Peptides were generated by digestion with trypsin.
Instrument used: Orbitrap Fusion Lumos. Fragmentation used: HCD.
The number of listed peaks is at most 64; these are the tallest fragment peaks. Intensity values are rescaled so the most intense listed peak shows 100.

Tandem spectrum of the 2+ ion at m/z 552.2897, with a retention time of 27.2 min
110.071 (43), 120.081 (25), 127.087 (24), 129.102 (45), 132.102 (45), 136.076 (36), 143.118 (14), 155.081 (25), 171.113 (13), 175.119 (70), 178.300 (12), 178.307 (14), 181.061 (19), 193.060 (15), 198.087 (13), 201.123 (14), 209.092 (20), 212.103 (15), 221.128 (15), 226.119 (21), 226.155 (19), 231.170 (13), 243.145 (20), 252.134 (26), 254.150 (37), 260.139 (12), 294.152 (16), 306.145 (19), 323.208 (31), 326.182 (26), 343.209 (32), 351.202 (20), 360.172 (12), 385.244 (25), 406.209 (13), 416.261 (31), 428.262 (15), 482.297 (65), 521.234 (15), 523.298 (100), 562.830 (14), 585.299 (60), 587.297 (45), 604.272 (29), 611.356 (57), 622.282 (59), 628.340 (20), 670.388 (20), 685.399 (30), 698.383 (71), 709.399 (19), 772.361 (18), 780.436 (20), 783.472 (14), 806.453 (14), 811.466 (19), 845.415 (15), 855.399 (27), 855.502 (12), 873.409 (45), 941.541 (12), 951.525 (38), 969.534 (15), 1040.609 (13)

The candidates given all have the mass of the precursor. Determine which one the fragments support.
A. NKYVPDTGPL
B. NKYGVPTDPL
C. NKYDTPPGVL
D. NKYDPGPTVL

C, i.e. NKYDTPPGVL. How many b and y ions match? 4 for A, 4 for B, 10 for C and 8 for D.

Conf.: 0.99
Assigned peaks:
y(1) +L: 132.102
y(2) +V: 231.170
y(4) +PG: 385.244
y(5) +P: 482.297
b(2) +NK: 243.145
b(3) +Y: 406.209
b(4) +D: 521.234
b(5) +T: 622.282
b(6)^2+ +P: 360.172
b(8) +PG: 873.409
b(2)-NH3: 226.119
b(5)-H2O: 604.272
b(8)-H2O: 855.399
a(8): 845.415
int(PPG): 252.134
int(PGV): 254.150
int(PPGV): 351.202
imm. Y: 136.076